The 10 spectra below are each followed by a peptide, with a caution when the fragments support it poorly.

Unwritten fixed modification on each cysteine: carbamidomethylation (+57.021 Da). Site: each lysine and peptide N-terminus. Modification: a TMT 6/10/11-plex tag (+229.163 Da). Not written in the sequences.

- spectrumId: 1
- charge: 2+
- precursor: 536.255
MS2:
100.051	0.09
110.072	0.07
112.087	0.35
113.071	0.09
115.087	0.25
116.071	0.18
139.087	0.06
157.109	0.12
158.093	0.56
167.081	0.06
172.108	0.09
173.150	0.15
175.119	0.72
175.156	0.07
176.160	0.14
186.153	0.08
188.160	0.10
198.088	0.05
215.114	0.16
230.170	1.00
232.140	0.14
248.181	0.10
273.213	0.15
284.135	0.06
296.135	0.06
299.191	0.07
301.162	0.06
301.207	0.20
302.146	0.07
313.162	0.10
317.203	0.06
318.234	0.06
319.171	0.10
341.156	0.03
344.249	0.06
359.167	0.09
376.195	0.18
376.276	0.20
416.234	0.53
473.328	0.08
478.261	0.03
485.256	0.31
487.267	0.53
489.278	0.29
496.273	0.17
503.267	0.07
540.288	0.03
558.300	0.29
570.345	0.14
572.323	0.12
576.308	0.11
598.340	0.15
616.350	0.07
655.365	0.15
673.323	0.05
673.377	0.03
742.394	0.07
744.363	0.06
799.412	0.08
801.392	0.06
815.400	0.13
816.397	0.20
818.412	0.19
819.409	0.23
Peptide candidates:
1. ADS[Phospho]IGSGR | high
Chemical formula: C37[13C]4H72N12[15N]O18P; Calculated monoisotopic mass: 1070.4960 Da; Protein match: Arf-GAP with GTPase, ANK repeat and PH domain-containing protein 1 (AGAP1, Q9UPQ3); Residues the ladder does not order: none
Assignments: {"imm. R-NH3": 112.087, "y1-H2O": 157.109, "y1-NH3": 158.093, "y1": 175.119, "y2-NH3": 215.114, "whole tag": 230.170, "y2": 232.140, "a1": 273.213, "y3-H2O": 301.162, "b1": 301.207, "y3-NH3": 302.146, "y3": 319.171, "y4-NH3": 359.167, "y4": 376.195, "b2": 416.234, "b3-H3PO4": 485.256, "prec-H3PO4++": 487.267, "y5": 489.278, "y6-H3PO4": 558.300, "b4-H3PO4": 598.340, "b5-H3PO4": 655.365, "y7-H3PO4": 673.323, "b6-H3PO4": 742.394, "b7-H3PO4": 799.412}

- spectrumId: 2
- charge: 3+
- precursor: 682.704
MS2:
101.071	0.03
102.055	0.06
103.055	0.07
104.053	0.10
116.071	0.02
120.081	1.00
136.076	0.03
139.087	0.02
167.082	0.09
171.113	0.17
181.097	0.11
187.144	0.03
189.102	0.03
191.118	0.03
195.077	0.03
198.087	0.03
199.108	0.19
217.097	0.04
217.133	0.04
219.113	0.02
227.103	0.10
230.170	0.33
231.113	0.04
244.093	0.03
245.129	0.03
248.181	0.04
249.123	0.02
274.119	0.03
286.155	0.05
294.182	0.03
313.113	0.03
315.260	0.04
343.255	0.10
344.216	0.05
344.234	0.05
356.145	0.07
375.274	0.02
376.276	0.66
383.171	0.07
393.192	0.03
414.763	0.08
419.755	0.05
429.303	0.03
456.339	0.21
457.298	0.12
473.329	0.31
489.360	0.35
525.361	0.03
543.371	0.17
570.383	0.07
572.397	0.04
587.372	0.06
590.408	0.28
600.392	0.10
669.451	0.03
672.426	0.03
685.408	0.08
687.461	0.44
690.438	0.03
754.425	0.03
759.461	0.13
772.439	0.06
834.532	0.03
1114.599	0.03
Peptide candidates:
1. LLSFS[Phospho]PEEFPTLK | high
Chemical formula: C88[13C]8H151N16[15N]2O28P; Calculated monoisotopic mass: 2045.0892 Da; Protein match: Protein PRRC2B (PRRC2B, Q5JSZ5); Residues the ladder does not order: S5-E8
Assignments: {"imm. E": 102.055, "imm. F": 120.081, "internal PT-CO": 171.113, "internal PT-H2O": 181.097, "internal PT": 199.108, "internal FP-CO": 217.133, "internal PE": 227.103, "whole tag": 230.170, "internal FP": 245.129, "a1": 315.260, "b1": 343.255, "y4++": 344.234, "internal PEE": 356.145, "y1": 376.276, "b2": 456.339, "y2": 489.360, "b3-H2O": 525.361, "b3": 543.371, "y3-H2O": 572.397, "y3": 590.408, "y4-H2O": 669.451, "b4-H2O": 672.426, "y4": 687.461, "b4": 690.438, "b5-H3PO4": 759.461, "y5": 834.532, "b8-H3PO4": 1114.599}

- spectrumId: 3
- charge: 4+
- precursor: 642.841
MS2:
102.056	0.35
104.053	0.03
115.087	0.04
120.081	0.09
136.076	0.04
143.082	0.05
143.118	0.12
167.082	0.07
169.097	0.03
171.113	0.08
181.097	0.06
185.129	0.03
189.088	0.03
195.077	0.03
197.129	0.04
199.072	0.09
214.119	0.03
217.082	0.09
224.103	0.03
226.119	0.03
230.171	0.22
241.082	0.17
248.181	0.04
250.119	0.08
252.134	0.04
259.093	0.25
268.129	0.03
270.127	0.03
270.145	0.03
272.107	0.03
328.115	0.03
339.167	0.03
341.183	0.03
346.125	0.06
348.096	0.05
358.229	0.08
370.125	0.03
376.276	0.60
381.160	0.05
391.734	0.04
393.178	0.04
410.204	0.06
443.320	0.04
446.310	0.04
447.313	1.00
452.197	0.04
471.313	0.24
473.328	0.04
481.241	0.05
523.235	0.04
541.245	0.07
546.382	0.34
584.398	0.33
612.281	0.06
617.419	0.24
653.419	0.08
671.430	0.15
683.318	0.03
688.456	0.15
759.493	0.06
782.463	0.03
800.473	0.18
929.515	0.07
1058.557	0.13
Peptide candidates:
1. GAILSEEELAAMS[Phospho]PTAAAVAK | fairly high
Chemical formula: C103[13C]8H189N24[15N]2O38PS; Calculated monoisotopic mass: 2567.3324 Da; Protein match: Nucleoprotein TPR (TPR, P12270); Residues the ladder does not order: G1-A2, L9-T15
Assignments: {"imm. E": 102.056, "imm. M": 104.053, "internal AA-CO": 115.087, "internal AA": 143.082, "internal AV-CO": 143.118, "internal AV": 171.113, "internal AI": 185.129, "internal SE-CO": 189.088, "internal SE-H2O": 199.072, "internal AAA": 214.119, "internal SE": 217.082, "whole tag": 230.171, "internal EE-H2O": 241.082, "internal PTA-H2O": 252.134, "internal EE": 259.093, "internal PTA": 270.145, "internal SEE-H2O": 328.115, "internal PTAA": 341.183, "internal SEE": 346.125, "b2": 358.229, "y1": 376.276, "a3": 443.320, "y2": 447.313, "b3": 471.313, "y3": 546.382, "b4": 584.398, "y4": 617.419, "b5-H2O": 653.419, "b5": 671.430, "y5": 688.456, "y6": 759.493, "b6-H2O": 782.463, "b6": 800.473, "b7": 929.515, "b8": 1058.557}

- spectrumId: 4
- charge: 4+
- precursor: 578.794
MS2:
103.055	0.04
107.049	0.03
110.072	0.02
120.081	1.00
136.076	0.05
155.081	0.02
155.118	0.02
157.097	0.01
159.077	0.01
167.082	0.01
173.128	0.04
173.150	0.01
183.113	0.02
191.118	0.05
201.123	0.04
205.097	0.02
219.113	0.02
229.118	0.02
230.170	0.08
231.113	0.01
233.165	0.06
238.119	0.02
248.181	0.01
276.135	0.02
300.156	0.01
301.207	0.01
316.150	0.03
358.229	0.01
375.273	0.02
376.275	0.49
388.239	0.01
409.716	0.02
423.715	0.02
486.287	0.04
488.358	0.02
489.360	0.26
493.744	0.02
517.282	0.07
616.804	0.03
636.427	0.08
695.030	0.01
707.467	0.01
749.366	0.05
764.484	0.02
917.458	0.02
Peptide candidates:
1. ASEYS[Phospho]PASLDAFGAFLK | high
Chemical formula: C98[13C]8H161N20[15N]2O33P; Calculated monoisotopic mass: 2311.1543 Da; Protein match: Zinc finger protein with KRAB and SCAN domains 1 (ZKSCAN1, P17029); Residues the ladder does not order: Y4-F12
Assignments: {"imm. F": 120.081, "imm. Y": 136.076, "internal AS": 159.077, "internal SL-CO": 173.128, "internal SL-H2O": 183.113, "internal AF-CO": 191.118, "internal SL": 201.123, "internal FG": 205.097, "internal AF": 219.113, "internal LD": 229.118, "whole tag": 230.170, "internal AFG": 276.135, "internal LDA": 300.156, "b1": 301.207, "internal SLD": 316.150, "y1": 376.275, "b2": 388.239, "y2": 489.360, "b3": 517.282, "y3": 636.427, "y4": 707.467, "b5-H3PO4": 749.366, "y5": 764.484, "b7-H3PO4": 917.458}

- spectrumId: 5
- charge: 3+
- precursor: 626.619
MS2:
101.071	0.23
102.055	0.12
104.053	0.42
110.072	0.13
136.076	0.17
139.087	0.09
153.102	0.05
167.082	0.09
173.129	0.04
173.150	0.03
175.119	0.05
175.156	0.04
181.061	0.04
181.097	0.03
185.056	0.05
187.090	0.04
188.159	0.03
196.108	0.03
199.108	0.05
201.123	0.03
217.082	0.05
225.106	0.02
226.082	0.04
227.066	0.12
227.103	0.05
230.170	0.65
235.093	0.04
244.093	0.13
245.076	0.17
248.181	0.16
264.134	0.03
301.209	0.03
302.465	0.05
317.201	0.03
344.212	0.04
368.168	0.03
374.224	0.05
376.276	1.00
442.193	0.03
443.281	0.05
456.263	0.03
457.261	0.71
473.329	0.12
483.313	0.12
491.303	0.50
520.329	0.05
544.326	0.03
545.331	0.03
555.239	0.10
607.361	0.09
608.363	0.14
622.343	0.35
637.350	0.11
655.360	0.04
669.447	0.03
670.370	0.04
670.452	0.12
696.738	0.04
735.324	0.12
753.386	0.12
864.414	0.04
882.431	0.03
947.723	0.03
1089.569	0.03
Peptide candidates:
1. SGT[Phospho]PTQDEMMDK | high
Chemical formula: C68[13C]8H127N16[15N]2O30PS2; Calculated monoisotopic mass: 1876.8354 Da; Protein match: Regulation of nuclear pre-mRNA domain-containing protein 2 (RPRD2, Q5VT52); Residues the ladder does not order: P4-D7
Assignments: {"imm. Q": 101.071, "imm. E": 102.055, "imm. M": 104.053, "internal PT-H2O": 181.097, "internal PT": 199.108, "internal DE-CO": 217.082, "internal DE-H2O": 227.066, "whole tag": 230.170, "internal QD": 244.093, "internal DE": 245.076, "b1": 317.201, "b2": 374.224, "y1": 376.276, "internal PTQD": 442.193, "b3-H3PO4": 457.261, "y2": 491.303, "b3": 555.239, "y3": 622.343, "b5-H3PO4": 655.360, "b5-H2O": 735.324, "y4": 753.386, "y5-H2O": 864.414, "y5": 882.431}

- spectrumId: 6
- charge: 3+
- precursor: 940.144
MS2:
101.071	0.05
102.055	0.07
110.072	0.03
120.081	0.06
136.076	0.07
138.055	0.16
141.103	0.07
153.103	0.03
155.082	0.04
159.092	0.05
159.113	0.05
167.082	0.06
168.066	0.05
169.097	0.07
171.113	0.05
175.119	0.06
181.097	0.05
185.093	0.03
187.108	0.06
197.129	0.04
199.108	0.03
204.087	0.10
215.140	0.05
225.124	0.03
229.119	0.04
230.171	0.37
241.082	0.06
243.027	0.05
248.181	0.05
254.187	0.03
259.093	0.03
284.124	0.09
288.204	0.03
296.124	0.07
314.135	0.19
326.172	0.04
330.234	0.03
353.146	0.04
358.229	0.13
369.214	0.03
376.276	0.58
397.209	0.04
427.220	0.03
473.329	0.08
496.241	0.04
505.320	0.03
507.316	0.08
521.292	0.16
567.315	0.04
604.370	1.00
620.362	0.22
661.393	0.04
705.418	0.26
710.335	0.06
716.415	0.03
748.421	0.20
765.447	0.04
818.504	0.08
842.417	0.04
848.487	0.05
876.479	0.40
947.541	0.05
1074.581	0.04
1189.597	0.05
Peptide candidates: unidentified

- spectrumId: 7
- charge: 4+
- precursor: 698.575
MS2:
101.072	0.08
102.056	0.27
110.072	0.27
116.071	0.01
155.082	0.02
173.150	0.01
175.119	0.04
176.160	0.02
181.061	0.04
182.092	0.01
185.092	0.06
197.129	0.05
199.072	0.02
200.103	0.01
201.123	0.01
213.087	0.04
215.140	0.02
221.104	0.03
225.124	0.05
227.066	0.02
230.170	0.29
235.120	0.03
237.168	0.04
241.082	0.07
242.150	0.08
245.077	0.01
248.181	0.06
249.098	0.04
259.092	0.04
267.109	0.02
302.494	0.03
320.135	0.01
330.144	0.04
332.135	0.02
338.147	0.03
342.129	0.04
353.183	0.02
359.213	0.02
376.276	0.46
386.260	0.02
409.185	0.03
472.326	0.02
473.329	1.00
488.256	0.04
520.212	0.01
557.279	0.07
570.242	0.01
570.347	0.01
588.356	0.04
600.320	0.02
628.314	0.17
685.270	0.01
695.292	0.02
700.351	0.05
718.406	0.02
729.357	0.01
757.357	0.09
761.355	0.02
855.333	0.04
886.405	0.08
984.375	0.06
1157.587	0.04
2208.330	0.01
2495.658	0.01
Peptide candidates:
1. EES[Phospho]AEELQAAEHPDEVEDPK selected as M+1 | high
Chemical formula: C109[13C]8H183N26[15N]2O48P; Calculated monoisotopic mass: 2789.2686 Da; Protein match: Small acidic protein (SMAP, O00193); Residues the ladder does not order: S3-E5, L7-H12, P13-E17
Assignments: {"imm. Q": 101.072, "imm. E": 102.056, "imm. H": 110.072, "internal PD-CO": 185.092, "internal QA": 200.103, "internal PD": 213.087, "internal DE-H2O": 227.066, "whole tag": 230.170, "internal HP": 235.120, "y2++": 237.168, "internal EE-H2O": 241.082, "internal LQ": 242.150, "internal DE": 245.077, "internal EH-H2O": 249.098, "internal EE": 259.092, "internal EH": 267.109, "internal AEH-H2O": 320.135, "internal AEH": 338.147, "internal PDE": 342.129, "b1": 359.213, "y1": 376.276, "internal AAEH": 409.185, "y2": 473.329, "b2": 488.256, "b3-H3PO4": 557.279, "internal PDEVE": 570.242, "y3-H2O": 570.347, "y3": 588.356, "b4-H3PO4": 628.314, "internal PDEVED": 685.270, "b5-H3PO4": 757.357, "b5": 855.333, "b6-H3PO4": 886.405, "b6": 984.375, "y8": 1157.587}

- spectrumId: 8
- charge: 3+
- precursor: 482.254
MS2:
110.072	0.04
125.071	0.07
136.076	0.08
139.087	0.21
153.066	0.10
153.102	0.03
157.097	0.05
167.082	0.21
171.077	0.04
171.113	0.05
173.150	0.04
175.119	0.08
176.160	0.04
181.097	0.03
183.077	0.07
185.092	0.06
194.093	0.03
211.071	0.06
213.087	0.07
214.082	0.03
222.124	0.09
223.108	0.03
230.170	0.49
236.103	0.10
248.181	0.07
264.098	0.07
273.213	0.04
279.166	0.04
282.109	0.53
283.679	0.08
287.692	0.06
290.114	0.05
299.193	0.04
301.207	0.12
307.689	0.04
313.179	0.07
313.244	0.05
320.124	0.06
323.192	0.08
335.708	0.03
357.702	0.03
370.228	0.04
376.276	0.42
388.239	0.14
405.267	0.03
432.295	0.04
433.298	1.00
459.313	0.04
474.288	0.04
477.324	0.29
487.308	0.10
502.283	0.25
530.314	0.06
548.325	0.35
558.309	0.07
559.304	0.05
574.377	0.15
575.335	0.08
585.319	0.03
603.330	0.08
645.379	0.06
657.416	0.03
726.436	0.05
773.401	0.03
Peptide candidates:
1. ASNTST[Phospho]PTK | medium
2. ASNTS[Phospho]TPTK | very low
Protein match: Cyclin-dependent kinase 13 (CDK13, Q14004)
Assignments (top candidate): {"whole tag": 230.170, "a1": 273.213, "y3++": 287.692, "b1": 301.207, "b2-H2O": 370.228, "y1": 376.276, "b2": 388.239, "y2-H2O": 459.313, "a3": 474.288, "y2": 477.324, "b3": 502.283, "y3": 574.377, "a4": 575.335, "b4-H2O": 585.319, "b4": 603.330, "y4-H3PO4": 657.416, "b6-H3PO4": 773.401}

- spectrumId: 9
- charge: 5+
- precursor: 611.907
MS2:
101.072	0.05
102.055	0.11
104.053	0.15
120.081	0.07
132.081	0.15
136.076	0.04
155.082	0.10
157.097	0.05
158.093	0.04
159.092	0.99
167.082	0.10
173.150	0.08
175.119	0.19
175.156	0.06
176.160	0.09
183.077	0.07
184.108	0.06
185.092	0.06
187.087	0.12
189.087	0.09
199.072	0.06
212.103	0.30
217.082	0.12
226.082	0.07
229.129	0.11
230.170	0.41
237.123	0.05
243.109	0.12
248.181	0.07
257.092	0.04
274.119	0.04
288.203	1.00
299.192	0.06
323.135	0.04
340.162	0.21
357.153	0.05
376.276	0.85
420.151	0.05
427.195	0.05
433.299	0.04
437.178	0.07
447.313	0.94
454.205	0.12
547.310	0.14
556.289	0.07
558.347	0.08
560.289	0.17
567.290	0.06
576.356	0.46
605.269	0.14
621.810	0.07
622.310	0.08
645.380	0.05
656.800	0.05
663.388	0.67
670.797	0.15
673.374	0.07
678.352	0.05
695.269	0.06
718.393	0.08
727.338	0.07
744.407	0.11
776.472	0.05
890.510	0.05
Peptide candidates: unknown

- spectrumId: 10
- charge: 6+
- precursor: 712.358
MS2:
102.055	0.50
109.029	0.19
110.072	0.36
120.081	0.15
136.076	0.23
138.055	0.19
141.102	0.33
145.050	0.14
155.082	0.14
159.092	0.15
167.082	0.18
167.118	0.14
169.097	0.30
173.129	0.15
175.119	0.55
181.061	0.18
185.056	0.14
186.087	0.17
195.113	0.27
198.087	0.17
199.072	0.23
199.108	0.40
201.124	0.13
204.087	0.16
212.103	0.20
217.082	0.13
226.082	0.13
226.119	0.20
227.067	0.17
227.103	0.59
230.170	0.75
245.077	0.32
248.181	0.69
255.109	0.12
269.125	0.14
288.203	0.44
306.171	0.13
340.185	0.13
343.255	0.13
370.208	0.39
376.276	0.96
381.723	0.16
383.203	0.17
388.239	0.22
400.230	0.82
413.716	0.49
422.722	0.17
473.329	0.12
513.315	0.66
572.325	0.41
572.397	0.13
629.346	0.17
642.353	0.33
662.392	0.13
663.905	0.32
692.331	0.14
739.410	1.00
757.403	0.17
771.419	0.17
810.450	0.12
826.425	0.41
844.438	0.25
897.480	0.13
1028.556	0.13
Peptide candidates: not identified

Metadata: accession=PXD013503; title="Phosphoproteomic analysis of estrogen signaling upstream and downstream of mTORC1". The sample is from Homo sapiens. MS/MS acquired on Q Exactive.